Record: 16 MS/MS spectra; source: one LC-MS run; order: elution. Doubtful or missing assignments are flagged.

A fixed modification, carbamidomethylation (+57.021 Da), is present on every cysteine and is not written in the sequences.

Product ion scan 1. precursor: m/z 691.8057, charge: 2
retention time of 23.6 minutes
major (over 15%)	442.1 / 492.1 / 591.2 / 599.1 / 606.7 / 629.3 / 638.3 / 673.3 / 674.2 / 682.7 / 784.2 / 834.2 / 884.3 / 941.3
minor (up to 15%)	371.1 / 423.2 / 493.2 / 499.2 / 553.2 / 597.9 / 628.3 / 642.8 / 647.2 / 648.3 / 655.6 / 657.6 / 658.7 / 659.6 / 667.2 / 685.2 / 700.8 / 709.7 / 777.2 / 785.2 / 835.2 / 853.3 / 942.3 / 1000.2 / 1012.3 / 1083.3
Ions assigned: y4 (599.1) | y7 (884.3) | y8 (941.3) | y9 (1012.3) | y10 (1083.3) | y11²⁺ (606.7) | b4 (371.1) | b5 (442.1) | b6 (499.2) | b8 (685.2) | b9 (784.2) | y12-H2O²⁺ (647.2) | b8-H2O (667.2) | precursor-H2O²⁺ (682.7) | b9 isotope (785.2) | y8 isotope (942.3)
Rank 1: AVEAAGGEVCM[Dioxidation]TR [90%]
PTMs: dioxidation on M11
Formula: C53H91N17O22S2
Matched intensity: 43%
Protein's organism: Escherichia coli

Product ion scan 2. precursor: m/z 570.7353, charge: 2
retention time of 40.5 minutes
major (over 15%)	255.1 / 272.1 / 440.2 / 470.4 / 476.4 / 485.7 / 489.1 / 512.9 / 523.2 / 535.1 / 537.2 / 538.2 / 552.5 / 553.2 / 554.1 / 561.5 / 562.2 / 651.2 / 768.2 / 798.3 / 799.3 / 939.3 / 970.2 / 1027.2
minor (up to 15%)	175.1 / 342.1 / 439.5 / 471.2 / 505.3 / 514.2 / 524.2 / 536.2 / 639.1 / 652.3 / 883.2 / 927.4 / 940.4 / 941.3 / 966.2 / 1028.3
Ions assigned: y1 (175.1) | y4 (639.1) | y5 (768.2) | y6 (883.2) | y7 (970.2) | y7²⁺ (485.7) | y8 (1027.2) | y8²⁺ (514.2) | b8 (966.2) | y8-H2O²⁺ (505.3) | precursor-H2O²⁺ (561.5) | y8 isotope (1028.3)
Rank 1: IGSDEM[Dioxidation]WDR [85%]; alternatively IGSDEMW[Dioxidation]DR [5%]
PTMs: dioxidation on M6
Formula: C46H69N13O19S
Matched intensity: 31%
Protein's organism: Escherichia coli

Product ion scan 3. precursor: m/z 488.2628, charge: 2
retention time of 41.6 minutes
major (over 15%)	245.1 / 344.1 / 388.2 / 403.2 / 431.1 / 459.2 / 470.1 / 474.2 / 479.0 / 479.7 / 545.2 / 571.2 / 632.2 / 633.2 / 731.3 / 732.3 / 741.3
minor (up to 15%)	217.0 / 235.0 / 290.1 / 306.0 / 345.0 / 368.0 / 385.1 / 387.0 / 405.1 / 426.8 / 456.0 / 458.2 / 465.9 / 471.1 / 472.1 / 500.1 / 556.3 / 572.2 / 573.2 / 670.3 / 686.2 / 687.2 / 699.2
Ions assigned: y4 (458.2) | y5 (571.2) | y6 (670.3) | y7 (741.3) | b2 (235.0) | b3 (306.0) | b4 (405.1) | b2-H2O (217.0) | b4-H2O (387.0) | b5-H2O (500.1) | precursor-H2O²⁺ (479.0) | y5 isotope (572.2)
Rank 1: AM[Dioxidation]AVIDPVK [85%]
PTMs: dioxidation on M2
Formula: C42H74N10O14S
Matched intensity: 23%
Protein's organism: Escherichia coli

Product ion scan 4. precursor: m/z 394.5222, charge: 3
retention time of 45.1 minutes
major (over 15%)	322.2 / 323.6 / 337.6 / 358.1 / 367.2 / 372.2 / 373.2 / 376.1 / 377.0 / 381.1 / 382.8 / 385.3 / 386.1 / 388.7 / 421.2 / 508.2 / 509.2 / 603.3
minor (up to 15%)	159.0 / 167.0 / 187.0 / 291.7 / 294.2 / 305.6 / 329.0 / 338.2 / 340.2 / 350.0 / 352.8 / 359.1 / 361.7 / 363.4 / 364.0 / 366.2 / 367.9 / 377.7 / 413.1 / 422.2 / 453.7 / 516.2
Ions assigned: y2 (322.2) | y3 (421.2) | y4 (508.2) | y6²⁺ (385.3) | y7²⁺ (453.7) | b3 (413.1) | b5²⁺ (337.6) | b6²⁺ (381.1) | precursor-H2O³⁺ (388.7) | y3 isotope (422.2) | y4 isotope (509.2)
Rank 1: M[Oxidation]QHNFSVFR [98%]
PTMs: oxidation on M1
Formula: C52H76N16O14S
Matched intensity: 36%
Protein's organism: Escherichia coli

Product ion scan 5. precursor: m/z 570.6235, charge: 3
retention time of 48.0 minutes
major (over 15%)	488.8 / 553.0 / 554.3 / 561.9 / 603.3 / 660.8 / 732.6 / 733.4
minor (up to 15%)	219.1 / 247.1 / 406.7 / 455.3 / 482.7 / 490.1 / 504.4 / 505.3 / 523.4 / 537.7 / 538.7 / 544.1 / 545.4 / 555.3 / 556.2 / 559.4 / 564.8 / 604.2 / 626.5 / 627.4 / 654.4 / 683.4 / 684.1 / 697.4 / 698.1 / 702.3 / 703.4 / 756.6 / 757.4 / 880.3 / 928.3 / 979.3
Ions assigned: y4 (504.4) | y5 (603.3) | y6 (702.3) | b8²⁺ (455.3) | b10²⁺ (554.3) | b12²⁺ (654.4) | precursor-H2O³⁺ (564.8) | y5 isotope (604.2)
Rank 1: KLGMSM[Dioxidation]DNVVVTLDR [20%]; alternatively KLGM[Dioxidation]SMDNVVVTLDR [15%]

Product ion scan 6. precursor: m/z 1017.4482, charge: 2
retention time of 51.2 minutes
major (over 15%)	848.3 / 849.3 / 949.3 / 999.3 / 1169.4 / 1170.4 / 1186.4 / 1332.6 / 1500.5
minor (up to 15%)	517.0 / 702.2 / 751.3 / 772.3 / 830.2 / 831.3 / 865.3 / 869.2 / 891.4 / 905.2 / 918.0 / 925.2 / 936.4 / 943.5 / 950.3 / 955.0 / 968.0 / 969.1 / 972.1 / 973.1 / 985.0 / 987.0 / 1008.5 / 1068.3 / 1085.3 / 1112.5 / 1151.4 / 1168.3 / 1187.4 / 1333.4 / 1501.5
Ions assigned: y7 (751.3) | y8 (848.3) | y9 (949.3) | y10 (1112.5) | y11 (1169.4) | y12 (1332.6) | y14 (1500.5) | y17²⁺ (918.0) | b7 (702.2) | b8 (865.3) | b10 (1085.3) | b11 (1186.4) | y11-H2O (1151.4) | b5-NH3 (517.0) | b9-NH3 (905.2) | b10-NH3 (1068.3) | b11-H2O (1168.3) | precursor-H2O²⁺ (1008.5) | y8 isotope (849.3) | y9 isotope (950.3) | y11 isotope (1170.4) | b11 isotope (1187.4) | y12 isotope (1333.4) | y14 isotope (1501.5)
Rank 1: AQGNM[Dioxidation]PAYGYTPPYTDGAK [40%]

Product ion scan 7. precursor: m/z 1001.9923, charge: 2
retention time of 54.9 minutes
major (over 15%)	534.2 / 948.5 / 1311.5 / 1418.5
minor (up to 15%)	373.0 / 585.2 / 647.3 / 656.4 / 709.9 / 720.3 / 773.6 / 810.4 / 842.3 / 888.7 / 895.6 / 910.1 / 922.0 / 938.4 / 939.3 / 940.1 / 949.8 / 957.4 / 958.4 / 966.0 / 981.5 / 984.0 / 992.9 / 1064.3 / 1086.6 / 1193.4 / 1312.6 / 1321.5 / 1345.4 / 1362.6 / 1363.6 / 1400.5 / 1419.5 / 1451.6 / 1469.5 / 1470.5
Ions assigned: none made
Rank 1: unknown

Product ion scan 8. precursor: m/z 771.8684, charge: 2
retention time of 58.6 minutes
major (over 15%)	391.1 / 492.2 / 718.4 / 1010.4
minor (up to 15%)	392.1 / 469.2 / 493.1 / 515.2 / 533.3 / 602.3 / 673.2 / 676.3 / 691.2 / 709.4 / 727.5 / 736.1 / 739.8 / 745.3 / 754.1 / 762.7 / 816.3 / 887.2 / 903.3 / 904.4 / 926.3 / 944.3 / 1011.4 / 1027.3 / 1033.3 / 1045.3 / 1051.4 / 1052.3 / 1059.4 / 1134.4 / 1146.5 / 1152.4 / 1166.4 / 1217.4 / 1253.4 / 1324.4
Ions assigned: none made
Rank 1: unassigned

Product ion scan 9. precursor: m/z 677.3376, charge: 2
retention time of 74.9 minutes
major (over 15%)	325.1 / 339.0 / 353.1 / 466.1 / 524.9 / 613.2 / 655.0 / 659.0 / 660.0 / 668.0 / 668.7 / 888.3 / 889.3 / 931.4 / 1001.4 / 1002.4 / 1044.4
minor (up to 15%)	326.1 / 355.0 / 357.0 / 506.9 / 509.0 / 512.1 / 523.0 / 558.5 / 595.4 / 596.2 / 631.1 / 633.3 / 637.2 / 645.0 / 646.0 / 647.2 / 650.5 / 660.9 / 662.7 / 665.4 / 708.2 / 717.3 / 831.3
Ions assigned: y7 (717.3) | y8 (831.3) | y9 (888.3) | y10 (1001.4) | b2 (353.1) | b3 (466.1) | b4 (523.0) | b5 (637.2) | b6 (708.2) | a2 (325.1) | y9 isotope (889.3) | y10 isotope (1002.4)
Rank 1: [Delta:H(2)C(2)]-YYLGNADEIAAK [30%]

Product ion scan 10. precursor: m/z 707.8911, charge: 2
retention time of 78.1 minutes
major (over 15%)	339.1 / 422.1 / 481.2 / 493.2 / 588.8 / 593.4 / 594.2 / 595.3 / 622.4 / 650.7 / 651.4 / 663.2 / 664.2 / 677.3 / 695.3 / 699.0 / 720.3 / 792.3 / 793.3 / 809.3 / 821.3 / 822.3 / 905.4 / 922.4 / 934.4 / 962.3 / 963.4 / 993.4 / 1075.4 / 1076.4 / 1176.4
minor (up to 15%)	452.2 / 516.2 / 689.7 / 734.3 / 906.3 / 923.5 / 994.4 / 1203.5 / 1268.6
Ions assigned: y4 (422.1) | y5 (493.2) | y7 (663.2) | y8 (720.3) | y9 (821.3) | y10 (934.4) | y12 (1176.4) | y12²⁺ (588.8) | b4 (481.2) | b5 (594.2) | b6 (695.3) | b8 (809.3) | b9 (922.4) | b10 (993.4) | b13 (1268.6) | b6-H2O (677.3) | b7-H2O (734.3) | b8-NH3 (792.3) | b9-NH3 (905.4) | precursor-H2O²⁺ (699.0) | b5 isotope (595.3) | y7 isotope (664.2) | b8-NH3 isotope (793.3) | y9 isotope (822.3) | b9-NH3 isotope (906.3) | b9 isotope (923.5) | b10 isotope (994.4)
Rank 1: [Delta:H(2)C(2)]-VINQLTGGLAGM[Oxidation]AK [85%]
PTMs: an acetaldehyde adduct on the N-terminus and oxidation on M12
Matched intensity: 67%
Protein's organism: Escherichia coli

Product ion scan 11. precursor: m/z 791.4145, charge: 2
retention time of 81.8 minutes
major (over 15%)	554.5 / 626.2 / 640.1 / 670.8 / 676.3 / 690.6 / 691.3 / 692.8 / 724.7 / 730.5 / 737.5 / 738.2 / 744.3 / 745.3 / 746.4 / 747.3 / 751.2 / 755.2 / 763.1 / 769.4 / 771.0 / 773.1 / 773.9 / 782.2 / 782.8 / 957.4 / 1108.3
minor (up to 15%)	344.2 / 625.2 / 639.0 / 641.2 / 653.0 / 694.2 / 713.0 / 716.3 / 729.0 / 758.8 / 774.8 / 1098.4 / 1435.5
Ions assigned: y5 (625.2) | y9 (1098.4) | b9 (957.4) | b13 (1435.5) | precursor-H2O²⁺ (782.2)
Rank 1: VVITATQMLDSM[Dioxidation]IK [30%]

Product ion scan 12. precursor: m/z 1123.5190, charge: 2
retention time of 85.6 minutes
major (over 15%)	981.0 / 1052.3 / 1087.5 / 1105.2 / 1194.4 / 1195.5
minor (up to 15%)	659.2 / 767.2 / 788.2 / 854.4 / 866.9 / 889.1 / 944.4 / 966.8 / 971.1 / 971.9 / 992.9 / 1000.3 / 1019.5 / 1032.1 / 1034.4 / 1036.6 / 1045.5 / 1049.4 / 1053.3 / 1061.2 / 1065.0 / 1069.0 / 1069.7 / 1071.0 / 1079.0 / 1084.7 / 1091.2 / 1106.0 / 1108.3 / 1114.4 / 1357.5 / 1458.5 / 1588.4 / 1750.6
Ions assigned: y7 (767.2) | y8 (854.4) | y11 (1194.4) | y12 (1357.5) | y13 (1458.5) | y15 (1750.6) | y17²⁺ (981.0) | y18²⁺ (1045.5) | b6 (659.2) | b7 (788.2) | b8 (889.1) | b9 (1052.3) | y17-H2O²⁺ (971.9) | b9-H2O (1034.4) | precursor-H2O²⁺ (1114.4) | b9 isotope (1053.3) | y11 isotope (1195.5)
Rank 1: GVEPIYETM[Dioxidation]PGWSESTFGVK [40%]

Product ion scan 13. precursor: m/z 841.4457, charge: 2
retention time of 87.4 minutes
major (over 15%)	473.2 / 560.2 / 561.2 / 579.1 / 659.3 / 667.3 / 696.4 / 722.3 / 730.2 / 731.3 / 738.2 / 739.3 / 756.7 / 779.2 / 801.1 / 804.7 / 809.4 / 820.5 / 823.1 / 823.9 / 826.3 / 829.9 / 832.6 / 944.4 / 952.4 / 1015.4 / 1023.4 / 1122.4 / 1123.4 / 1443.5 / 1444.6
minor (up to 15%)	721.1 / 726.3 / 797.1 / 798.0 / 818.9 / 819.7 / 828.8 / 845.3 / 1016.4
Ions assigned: y4 (473.2) | y5 (560.2) | y6 (659.3) | y7 (730.2) | y8 (845.3) | y9 (944.4) | y10 (1015.4) | y14 (1443.5) | y14²⁺ (722.3) | b6 (667.3) | b7 (738.2) | b9 (952.4) | b10 (1023.4) | b11 (1122.4) | b7-NH3 (721.1) | precursor-H2O²⁺ (832.6) | y5 isotope (561.2) | b7 isotope (739.3) | y10 isotope (1016.4) | b11 isotope (1123.4) | y14 isotope (1444.6)
Rank 1: [Delta:H(2)C(2)]-VIGQNEAVDAVSNAIR [85%]
PTMs: an acetaldehyde adduct on the N-terminus
Matched intensity: 60%
Protein's organism: Escherichia coli

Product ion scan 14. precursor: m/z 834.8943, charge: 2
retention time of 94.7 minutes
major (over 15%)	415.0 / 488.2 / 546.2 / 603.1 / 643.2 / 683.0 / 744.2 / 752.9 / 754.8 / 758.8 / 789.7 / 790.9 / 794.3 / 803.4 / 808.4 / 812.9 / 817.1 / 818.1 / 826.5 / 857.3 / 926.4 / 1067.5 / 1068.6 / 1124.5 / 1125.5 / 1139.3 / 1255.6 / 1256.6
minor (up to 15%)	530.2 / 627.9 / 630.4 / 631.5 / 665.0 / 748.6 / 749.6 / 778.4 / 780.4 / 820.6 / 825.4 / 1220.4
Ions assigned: y4 (530.2) | y5 (643.2) | y7 (857.3) | y10 (1220.4) | b6 (683.0) | b10 (1139.3) | b6-H2O (665.0)
Rank 1: GDM[Dioxidation]LSM[Oxidation]EDVLEILR [40%]

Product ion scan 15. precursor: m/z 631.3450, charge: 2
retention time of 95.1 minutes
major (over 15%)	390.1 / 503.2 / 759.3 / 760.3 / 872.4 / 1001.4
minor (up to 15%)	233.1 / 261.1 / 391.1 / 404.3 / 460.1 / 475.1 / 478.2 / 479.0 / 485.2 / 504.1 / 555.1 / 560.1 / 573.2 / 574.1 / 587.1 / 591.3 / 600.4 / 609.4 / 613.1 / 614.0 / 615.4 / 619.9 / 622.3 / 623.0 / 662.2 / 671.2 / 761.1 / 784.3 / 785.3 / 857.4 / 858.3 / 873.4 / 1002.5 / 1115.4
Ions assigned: y4 (478.2) | y7 (759.3) | y8 (872.4) | y9 (1001.4) | b2 (261.1) | b3 (390.1) | b4 (503.2) | b6 (671.2) | b7 (784.3) | b4-H2O (485.2) | a2 (233.1) | a4 (475.1) | precursor-H2O²⁺ (622.3) | b3 isotope (391.1) | b4 isotope (504.1) | y7 isotope (760.3) | b7 isotope (785.3) | y8 isotope (873.4) | y9 isotope (1002.5)
Rank 1: [Delta:H(2)C(2)]-SFELPALPYAK [85%]
PTMs: an acetaldehyde adduct on the N-terminus
Matched intensity: 88%
Protein's organism: Escherichia coli

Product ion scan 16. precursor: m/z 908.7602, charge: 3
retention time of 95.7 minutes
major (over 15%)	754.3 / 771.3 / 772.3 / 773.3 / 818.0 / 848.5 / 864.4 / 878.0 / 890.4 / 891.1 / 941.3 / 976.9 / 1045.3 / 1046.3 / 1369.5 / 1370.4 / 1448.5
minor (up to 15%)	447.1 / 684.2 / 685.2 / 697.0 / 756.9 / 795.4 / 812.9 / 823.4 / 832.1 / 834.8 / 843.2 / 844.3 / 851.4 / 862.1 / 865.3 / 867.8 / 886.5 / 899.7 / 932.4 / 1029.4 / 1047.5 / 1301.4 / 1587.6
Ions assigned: y8 (843.2) | y10 (1029.4) | b16²⁺ (812.9) | b19²⁺ (941.3) | b20²⁺ (976.9) | y7-H2O (754.3) | b19-H2O²⁺ (932.4) | b17²⁺ or b8 (848.5)
Rank 1: TQTGALIM[Dioxidation]IFDSADGAADAAPAQAEEK [35%]

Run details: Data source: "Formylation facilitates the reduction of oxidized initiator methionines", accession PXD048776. Biological source: Escherichia coli. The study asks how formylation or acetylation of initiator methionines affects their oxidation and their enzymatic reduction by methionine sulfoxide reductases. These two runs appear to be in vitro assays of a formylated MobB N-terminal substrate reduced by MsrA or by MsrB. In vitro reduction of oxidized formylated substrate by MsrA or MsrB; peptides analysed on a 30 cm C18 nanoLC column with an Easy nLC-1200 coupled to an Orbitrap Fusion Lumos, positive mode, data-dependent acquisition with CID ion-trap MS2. Conditions of this sample: method: C18 nanoLC, Orbitrap Fusion Lumos, positive mode, DDA CID. Peptides were generated by digestion with trypsin. The data were collected using CID fragmentation. Fragment masses are of low resolution, good to about 0.5 m/z.